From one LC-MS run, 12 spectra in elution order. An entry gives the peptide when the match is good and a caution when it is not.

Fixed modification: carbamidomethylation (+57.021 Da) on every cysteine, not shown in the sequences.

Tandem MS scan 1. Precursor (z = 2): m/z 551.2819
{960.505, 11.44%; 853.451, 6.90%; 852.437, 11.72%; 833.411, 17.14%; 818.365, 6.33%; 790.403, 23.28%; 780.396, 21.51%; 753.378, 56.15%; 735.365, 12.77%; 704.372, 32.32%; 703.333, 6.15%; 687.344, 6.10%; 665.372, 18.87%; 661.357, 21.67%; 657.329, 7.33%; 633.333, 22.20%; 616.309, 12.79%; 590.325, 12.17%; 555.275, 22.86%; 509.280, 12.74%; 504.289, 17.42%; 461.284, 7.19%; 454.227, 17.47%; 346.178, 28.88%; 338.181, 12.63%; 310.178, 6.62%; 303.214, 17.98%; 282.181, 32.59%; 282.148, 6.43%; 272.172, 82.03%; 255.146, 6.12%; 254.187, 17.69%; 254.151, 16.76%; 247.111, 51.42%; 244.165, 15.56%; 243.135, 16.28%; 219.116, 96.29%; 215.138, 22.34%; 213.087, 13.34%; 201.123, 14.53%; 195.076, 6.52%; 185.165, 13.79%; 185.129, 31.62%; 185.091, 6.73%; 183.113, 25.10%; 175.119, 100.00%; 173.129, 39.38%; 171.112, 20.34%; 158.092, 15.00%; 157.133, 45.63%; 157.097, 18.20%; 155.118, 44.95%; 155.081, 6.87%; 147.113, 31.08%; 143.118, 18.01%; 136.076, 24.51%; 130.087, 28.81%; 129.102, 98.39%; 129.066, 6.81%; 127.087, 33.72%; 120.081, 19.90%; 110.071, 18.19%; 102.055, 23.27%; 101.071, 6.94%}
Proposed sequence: M(+15.99)VVPTTGSYK via the M+3 peak [high]
PTMs: oxidation on M1
Calculated monoisotopic mass: 1097.5427 Da
Bonds covered: 6 of 9
Observed mass: 1100.549 Da (M+3 peak)
Assignments: 147.113 (y1+), 310.178 (y2+), 454.227 (y4+), 555.275 (y5+), 753.378 (y7+), 852.437 (y8+), 247.111 (b2+), 346.178 (b3+), 129.102 (y1-H2O+), 130.087 (y1-NH3+), 735.365 (y7-H2O+), 183.113 (b2-CH4SO+), 282.181 (b3-CH4SO+), 219.116 (a2+), 136.076 (immonium Y)

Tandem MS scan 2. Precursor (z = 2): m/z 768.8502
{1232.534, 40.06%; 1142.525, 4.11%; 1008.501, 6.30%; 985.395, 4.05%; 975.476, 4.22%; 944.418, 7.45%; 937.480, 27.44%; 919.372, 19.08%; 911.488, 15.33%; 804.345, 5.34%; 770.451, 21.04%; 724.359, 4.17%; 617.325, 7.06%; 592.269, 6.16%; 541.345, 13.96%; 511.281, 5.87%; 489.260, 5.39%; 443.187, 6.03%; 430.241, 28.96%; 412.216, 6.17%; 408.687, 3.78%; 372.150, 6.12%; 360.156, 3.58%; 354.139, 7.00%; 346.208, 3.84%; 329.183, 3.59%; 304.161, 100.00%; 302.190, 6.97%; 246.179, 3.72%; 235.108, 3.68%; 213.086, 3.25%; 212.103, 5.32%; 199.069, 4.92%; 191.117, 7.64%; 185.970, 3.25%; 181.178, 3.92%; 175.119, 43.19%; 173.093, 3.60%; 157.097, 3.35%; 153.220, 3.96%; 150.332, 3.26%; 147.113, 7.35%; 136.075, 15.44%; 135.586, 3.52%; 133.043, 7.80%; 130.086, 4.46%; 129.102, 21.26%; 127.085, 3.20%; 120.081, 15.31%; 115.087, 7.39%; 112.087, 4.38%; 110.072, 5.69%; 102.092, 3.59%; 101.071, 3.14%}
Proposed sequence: AFCGRPDDVVDER via the M+1 peak [medium]
Observed mass: 1535.686 Da (M+1 peak)
Assignments: 175.119 (y1+), 304.161 (y2+), 617.325 (y5+), 592.269 (b5+), 804.345 (b7+), 919.372 (b8+), 1232.534 (b11+), 191.117 (a2+), 213.086 (int(PD)), 112.087 (immonium R-NH3), 120.081 (immonium F), 133.043 (immonium C(cam))

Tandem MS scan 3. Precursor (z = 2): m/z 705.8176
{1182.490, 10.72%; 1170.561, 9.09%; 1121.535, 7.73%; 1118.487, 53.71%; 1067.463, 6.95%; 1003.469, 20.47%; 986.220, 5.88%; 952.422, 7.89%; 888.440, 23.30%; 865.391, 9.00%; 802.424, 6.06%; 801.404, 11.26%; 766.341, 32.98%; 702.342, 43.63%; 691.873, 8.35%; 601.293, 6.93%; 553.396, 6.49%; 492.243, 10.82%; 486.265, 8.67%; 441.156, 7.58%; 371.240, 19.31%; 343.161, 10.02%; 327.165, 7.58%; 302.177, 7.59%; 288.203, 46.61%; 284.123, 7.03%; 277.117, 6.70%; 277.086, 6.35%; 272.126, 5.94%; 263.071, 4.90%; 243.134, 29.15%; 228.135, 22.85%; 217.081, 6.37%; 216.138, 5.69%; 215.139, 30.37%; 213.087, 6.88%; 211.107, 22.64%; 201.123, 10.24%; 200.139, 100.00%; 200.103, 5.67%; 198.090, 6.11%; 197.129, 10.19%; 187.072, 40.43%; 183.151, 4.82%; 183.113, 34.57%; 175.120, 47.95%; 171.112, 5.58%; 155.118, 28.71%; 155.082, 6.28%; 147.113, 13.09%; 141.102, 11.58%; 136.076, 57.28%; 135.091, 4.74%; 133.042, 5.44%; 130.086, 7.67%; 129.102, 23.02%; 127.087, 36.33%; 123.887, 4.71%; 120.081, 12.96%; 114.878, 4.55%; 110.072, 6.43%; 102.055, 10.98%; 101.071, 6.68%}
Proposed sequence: NLDDSVTDDM(+15.99)LR via the M+1 peak [high]
PTMs: oxidation on M10
Calculated monoisotopic mass: 1408.6140 Da
Bonds covered: 5 of 11
Observed mass: 1409.621 Da (M+1 peak)
Assignments: 175.120 (y1+), 288.203 (y2+), 766.341 (y6+), 1067.463 (y9+), 1182.490 (y10+), 228.135 (b2+), 343.161 (b3+), 371.240 (y3-CH4SO+), 486.265 (y4-CH4SO+), 601.293 (y5-CH4SO+), 702.342 (y6-CH4SO+), 888.440 (y8-CH4SO+), 1003.469 (y9-CH4SO+), 211.107 (b2-NH3+), 441.156 (b4-NH3+), 200.139 (a2+)

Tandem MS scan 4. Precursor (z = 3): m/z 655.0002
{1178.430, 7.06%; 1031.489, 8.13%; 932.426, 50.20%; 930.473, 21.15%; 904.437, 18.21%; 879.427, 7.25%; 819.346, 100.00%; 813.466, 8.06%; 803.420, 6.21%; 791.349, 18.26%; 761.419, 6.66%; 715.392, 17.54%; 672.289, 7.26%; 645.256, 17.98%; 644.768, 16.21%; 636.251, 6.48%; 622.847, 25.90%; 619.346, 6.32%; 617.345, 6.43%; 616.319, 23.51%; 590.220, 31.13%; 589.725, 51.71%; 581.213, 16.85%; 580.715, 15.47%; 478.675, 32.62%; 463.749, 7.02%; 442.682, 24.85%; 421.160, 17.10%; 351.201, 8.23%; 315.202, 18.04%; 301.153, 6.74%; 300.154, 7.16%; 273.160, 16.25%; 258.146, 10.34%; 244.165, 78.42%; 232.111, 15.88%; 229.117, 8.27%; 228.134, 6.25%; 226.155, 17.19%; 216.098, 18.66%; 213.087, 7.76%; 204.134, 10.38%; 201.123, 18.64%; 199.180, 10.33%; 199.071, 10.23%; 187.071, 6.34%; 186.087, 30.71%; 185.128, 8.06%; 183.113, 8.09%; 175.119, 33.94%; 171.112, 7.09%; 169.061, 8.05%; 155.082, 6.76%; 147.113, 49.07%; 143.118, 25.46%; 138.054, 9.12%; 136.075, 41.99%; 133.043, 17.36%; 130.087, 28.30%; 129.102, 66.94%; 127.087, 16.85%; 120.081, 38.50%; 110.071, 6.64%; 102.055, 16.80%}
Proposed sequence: REETSSELVSQVETAAPK via the M+2 peak [fairly high]
PTMs: none
Calculated monoisotopic mass: 1959.9749 Da
Bonds covered: 8 of 17
Observed mass: 1961.979 Da (M+2 peak)
Assignments: 147.113 (y1+), 244.165 (y2+), 315.202 (y3+), 616.319 (y6+), 715.392 (y7+), 930.473 (y9+), 819.346 (b7+), 932.426 (b8+), 1031.489 (b9+), 129.102 (y1-H2O+), 130.087 (y1-NH3+), 226.155 (y2-H2O+), 300.154 (y6-NH3++), 672.289 (b6-H2O+), 791.349 (a7+), 904.437 (a8+), 102.055 (immonium E)

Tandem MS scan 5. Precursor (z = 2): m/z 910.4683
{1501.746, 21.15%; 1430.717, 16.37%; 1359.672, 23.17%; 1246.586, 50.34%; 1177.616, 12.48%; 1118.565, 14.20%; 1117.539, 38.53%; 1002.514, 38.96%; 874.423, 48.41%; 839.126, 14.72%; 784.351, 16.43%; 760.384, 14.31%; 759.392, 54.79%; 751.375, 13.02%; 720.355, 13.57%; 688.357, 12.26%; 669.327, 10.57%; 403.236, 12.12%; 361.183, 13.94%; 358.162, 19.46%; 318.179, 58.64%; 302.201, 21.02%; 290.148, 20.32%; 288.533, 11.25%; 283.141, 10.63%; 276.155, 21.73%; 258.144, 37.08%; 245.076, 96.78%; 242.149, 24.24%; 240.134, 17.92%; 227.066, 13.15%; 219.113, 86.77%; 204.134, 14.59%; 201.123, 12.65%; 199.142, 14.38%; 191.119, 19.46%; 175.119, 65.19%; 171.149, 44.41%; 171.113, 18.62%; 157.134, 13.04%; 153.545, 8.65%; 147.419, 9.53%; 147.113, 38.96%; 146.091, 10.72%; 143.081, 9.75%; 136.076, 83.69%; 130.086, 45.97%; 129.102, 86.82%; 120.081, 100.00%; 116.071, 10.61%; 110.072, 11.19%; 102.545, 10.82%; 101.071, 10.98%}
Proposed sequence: FAVAALEDKDAELAAER via the M+1 peak [high]
PTMs: none
Calculated monoisotopic mass: 1817.9159 Da
Bonds covered: 11 of 16
Observed mass: 1818.922 Da (M+1 peak)
Assignments: 175.119 (y1+), 688.357 (y6+), 759.392 (y7+), 874.423 (y8+), 1002.514 (y9+), 1117.539 (y10+), 1246.586 (y11+), 1359.672 (y12+), 1430.717 (y13+), 1501.746 (y14+), 751.375 (y14++), 219.113 (b2+), 318.179 (b3+), 191.119 (a2+), 143.081 (int(AA)), 171.113 (int(AV)), 227.066 (int(ED-H2O)), 242.149 (int(AVA)), 245.076 (int(ED)), 358.162 (int(LED)), 120.081 (immonium F)

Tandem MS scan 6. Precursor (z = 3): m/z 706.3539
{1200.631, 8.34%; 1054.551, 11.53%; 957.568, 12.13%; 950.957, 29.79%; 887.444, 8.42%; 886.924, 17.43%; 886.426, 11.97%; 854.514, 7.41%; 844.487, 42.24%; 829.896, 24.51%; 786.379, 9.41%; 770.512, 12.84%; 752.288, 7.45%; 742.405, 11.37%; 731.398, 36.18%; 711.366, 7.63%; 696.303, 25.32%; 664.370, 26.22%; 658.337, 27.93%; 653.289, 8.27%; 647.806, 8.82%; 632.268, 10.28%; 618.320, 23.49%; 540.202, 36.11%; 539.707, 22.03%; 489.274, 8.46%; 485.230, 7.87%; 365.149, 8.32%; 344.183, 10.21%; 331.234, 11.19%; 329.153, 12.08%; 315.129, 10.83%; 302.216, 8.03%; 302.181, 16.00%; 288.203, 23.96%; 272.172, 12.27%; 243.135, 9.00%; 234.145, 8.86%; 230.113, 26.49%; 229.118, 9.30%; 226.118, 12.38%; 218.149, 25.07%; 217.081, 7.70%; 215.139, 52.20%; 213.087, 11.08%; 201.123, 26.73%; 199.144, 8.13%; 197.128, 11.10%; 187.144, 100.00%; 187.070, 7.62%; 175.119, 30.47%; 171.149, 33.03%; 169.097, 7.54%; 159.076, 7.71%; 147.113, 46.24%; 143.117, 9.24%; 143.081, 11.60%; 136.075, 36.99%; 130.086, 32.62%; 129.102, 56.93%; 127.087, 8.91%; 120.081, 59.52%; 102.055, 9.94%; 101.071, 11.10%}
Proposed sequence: TLELSEVQSAEADQWRPR via the M+2 peak [fairly high]
PTMs: none
Calculated monoisotopic mass: 2114.0392 Da
Bonds covered: 7 of 17
Observed mass: 2116.040 Da (M+2 peak)
Assignments: 175.119 (y1+), 272.172 (y2+), 742.405 (y5+), 786.379 (y13++), 829.896 (y14++), 886.426 (y15++), 950.957 (y16++), 215.139 (b2+), 344.183 (b3+), 197.128 (b2-H2O+), 187.144 (a2+), 315.129 (int(ADQ)), 101.071 (immonium Q), 102.055 (immonium E), 886.924 (y15++ 13C)

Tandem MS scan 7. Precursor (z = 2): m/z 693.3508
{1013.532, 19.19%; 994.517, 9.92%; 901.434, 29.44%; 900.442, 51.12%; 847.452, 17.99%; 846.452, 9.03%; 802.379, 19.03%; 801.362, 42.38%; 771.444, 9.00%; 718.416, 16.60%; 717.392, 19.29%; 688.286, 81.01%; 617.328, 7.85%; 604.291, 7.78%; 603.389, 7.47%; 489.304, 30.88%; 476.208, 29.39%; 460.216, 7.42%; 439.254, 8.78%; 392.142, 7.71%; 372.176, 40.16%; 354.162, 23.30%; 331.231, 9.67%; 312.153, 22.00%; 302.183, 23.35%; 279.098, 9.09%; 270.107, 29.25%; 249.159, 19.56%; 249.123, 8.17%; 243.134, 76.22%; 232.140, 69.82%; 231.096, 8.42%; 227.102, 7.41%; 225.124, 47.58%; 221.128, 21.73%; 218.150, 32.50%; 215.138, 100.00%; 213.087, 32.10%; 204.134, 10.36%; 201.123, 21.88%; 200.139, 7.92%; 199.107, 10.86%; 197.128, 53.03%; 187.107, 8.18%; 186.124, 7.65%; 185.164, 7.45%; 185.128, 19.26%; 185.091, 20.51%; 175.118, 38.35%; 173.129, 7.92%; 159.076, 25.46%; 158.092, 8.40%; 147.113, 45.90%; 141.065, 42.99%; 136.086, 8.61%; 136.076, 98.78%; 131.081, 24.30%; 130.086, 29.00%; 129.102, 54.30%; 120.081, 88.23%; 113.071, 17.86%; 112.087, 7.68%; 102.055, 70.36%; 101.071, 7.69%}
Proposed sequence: ELEIVIPDEDGR via the M+1 peak [high]
PTMs: none
Calculated monoisotopic mass: 1383.6882 Da
Bonds covered: 8 of 11
Observed mass: 1384.687 Da (M+1 peak)
Assignments: 175.118 (y1+), 232.140 (y2+), 476.208 (y4+), 688.286 (y6+), 801.362 (y7+), 900.442 (y8+), 1013.532 (y9+), 243.134 (b2+), 372.176 (b3+), 158.092 (y1-NH3+), 225.124 (b2-H2O+), 354.162 (b3-H2O+), 102.055 (a1+), 215.138 (a2+), 112.087 (immonium R-NH3)

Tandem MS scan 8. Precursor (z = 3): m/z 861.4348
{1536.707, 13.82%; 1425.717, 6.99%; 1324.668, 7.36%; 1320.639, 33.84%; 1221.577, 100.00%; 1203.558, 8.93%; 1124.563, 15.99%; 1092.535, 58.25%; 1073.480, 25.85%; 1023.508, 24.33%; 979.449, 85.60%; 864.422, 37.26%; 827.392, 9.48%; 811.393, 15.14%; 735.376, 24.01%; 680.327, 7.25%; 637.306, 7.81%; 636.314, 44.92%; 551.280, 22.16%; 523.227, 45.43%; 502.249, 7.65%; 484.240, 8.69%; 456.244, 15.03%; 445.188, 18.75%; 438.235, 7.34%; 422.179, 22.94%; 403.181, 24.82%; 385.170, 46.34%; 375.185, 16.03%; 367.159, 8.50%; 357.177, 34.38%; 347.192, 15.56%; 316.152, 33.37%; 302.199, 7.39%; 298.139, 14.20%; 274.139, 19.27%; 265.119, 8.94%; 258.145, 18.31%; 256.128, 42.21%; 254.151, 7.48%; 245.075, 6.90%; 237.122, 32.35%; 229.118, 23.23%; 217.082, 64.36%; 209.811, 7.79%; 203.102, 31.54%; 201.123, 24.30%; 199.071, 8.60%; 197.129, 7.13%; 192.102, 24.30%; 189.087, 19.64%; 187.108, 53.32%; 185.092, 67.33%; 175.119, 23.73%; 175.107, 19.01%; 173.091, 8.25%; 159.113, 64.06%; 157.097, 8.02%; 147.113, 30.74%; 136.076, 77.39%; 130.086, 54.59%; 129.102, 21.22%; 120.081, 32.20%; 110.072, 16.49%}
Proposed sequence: TTATVVDVGSSHTTVTPVFEGFAEK via the M+2 peak [high]
PTMs: none
Calculated monoisotopic mass: 2579.2755 Da
Bonds covered: 12 of 24
Observed mass: 2581.283 Da (M+2 peak)
Assignments: 147.113 (y1+), 347.192 (y3+), 551.280 (y5+), 680.327 (y6+), 827.392 (y7+), 1023.508 (y9+), 1124.563 (y10+), 1324.668 (y12+), 1425.717 (y13+), 203.102 (b2+), 274.139 (b3+), 375.185 (b4+), 129.102 (y1-H2O+), 130.086 (y1-NH3+), 258.145 (y2-H2O+), 185.092 (b2-H2O+), 256.128 (b3-H2O+), 357.177 (b4-H2O+), 456.244 (b5-H2O+), 175.107 (a2+), 110.072 (immonium H), 120.081 (immonium F)

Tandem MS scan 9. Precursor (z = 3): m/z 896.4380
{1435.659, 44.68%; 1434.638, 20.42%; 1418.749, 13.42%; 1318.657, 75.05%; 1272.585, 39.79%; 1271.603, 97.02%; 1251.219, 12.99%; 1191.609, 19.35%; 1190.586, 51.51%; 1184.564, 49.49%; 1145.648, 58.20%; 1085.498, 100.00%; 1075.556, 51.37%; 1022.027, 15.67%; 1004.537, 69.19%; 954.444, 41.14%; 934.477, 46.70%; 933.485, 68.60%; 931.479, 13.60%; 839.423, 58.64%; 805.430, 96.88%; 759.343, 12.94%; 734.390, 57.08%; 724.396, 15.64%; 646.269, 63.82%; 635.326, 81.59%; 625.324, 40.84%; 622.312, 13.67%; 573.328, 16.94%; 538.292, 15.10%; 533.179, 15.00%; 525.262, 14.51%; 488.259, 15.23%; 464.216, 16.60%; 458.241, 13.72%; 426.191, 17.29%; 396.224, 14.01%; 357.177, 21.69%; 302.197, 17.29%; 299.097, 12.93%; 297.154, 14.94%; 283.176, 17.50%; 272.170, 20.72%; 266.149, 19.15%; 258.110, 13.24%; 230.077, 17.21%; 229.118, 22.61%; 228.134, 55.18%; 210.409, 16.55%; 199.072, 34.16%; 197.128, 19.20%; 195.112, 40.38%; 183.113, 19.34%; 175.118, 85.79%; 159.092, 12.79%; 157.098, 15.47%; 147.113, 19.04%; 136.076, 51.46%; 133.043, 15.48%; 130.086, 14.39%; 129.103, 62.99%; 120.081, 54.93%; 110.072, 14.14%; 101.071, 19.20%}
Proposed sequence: IN(+0.98)GGSTDPGKENVVQDAAQAVFNAQR [low] / INGGSTDPGKEN(+0.98)VVQDAAQAVFNAQR [very low]
Observed mass: 2686.292 Da
Assignments for the leading candidate: 175.118 (y1+), 488.259 (y4+), 635.326 (y5+), 734.390 (y6+), 805.430 (y7+), 933.485 (y8+), 1004.537 (y9+), 1075.556 (y10+), 538.292 (y10++), 1190.586 (y11+), 1318.657 (y12+), 229.118 (b2+), 646.269 (b7+), 1184.564 (b24-NH3++), 230.077 (int(N(+0.98)GG)), 258.110 (int(DAA)), 283.176 (int(PGK)), 101.071 (immonium Q), 120.081 (immonium F)

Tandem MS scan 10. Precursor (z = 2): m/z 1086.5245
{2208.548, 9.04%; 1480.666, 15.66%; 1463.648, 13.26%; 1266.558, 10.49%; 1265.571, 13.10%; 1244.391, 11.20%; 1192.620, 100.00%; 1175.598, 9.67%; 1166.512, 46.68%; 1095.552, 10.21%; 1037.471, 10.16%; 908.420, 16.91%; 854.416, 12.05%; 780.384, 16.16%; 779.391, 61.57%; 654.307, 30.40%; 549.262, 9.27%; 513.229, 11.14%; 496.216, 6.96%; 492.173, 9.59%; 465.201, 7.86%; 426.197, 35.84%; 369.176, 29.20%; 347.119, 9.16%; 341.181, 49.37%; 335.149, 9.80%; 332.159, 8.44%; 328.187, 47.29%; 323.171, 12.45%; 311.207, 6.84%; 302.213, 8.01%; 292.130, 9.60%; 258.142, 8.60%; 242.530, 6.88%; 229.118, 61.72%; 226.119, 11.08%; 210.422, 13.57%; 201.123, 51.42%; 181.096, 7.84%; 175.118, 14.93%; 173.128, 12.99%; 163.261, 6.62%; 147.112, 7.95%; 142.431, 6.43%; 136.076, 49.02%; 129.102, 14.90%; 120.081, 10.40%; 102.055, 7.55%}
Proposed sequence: DIVYSLNTVEEEPYAICR via the M+1 peak [high]
PTMs: only the fixed ones
Calculated monoisotopic mass: 2170.0252 Da
Bonds covered: 10 of 17
Observed mass: 2171.034 Da (M+1 peak)
Assignments: 175.118 (y1+), 335.149 (y2+), 779.391 (y6+), 908.420 (y7+), 1037.471 (y8+), 1166.512 (y9+), 1265.571 (y10+), 1480.666 (y12+), 229.118 (b2+), 328.187 (b3+), 1463.648 (y12-NH3+), 201.123 (a2+), 332.159 (int(PYA)), 102.055 (immonium E), 136.076 (immonium Y)

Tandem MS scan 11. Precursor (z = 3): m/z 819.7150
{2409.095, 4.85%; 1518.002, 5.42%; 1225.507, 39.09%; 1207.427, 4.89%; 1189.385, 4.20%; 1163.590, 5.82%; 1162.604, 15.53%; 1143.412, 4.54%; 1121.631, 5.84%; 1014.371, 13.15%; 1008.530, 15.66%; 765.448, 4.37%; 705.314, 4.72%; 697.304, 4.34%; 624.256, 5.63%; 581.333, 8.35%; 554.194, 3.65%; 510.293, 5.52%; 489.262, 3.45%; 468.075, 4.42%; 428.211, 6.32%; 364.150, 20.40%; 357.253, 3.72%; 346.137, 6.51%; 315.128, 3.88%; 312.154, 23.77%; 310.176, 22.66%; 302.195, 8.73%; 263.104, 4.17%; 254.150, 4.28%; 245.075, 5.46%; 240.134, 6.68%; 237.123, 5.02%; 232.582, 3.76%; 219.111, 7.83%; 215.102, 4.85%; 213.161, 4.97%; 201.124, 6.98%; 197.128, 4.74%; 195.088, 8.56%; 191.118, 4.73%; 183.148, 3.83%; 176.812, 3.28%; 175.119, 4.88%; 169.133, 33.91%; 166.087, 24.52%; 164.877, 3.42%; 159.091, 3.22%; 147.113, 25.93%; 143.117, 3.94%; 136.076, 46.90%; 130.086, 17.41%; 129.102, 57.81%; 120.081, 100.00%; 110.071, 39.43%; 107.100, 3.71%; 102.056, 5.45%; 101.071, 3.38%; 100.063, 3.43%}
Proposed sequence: HGM(+15.99)TEDEFDEKLDQAIASIYK via the M+1 peak [fairly high]
PTMs: oxidation on M3
Calculated monoisotopic mass: 2455.1213 Da
Bonds covered: 9 of 20
Observed mass: 2456.123 Da (M+1 peak)
Assignments: 147.113 (y1+), 310.176 (y2+), 510.293 (y4+), 581.333 (y5+), 765.448 (y7+), 1008.530 (y9+), 1121.631 (y10+), 195.088 (b2+), 1207.427 (b10+), 129.102 (y1-H2O+), 130.086 (y1-NH3+), 554.194 (b5-H2O+), 201.124 (int(SI)), 245.075 (int(ED)), 263.104 (int(FD)), 315.128 (int(DQA)), 428.211 (int(LDQA)), 101.071 (immonium Q), 102.056 (immonium E), 110.071 (immonium H), 120.081 (immonium F), 136.076 (immonium Y)

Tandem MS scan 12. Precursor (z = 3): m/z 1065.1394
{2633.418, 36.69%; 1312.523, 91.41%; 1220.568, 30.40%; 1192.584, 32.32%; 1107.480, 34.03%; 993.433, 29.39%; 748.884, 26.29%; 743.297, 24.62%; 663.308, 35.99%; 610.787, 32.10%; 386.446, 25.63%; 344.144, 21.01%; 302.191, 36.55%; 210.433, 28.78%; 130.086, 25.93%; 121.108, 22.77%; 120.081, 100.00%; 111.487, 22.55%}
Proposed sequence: FQSRPDDFNLFALDDVGDDFSETAEGER via the M+1 peak [low]
Observed mass: 3192.396 Da (M+1 peak)
Assignments: 1312.523 (y12+), 993.433 (b8+), 1107.480 (b9+), 1220.568 (b10+), 610.787 (b10++), 344.144 (int(LDD)), 120.081 (immonium F)

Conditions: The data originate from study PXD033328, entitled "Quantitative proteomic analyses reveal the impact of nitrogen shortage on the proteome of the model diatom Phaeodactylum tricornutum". The sample comes from Phaeodactylum tricornutum. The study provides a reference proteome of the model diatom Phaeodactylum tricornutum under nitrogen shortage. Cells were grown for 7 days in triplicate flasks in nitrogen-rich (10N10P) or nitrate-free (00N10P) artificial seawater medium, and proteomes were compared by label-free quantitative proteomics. 20 µg protein stacked in NuPAGE gel, in-gel trypsin digestion, tip-based strong cation exchange into 4 fractions, C18 desalting; nanoLC (Reprosil C18, 140 min gradient) on Q Exactive HF, data-dependent MS/MS. Experimental condition: strain: Pt1 CCMP2561; material: cells; time: 7 days. Protein digestion was performed with trypsin. Setup: Q Exactive HF, HCD.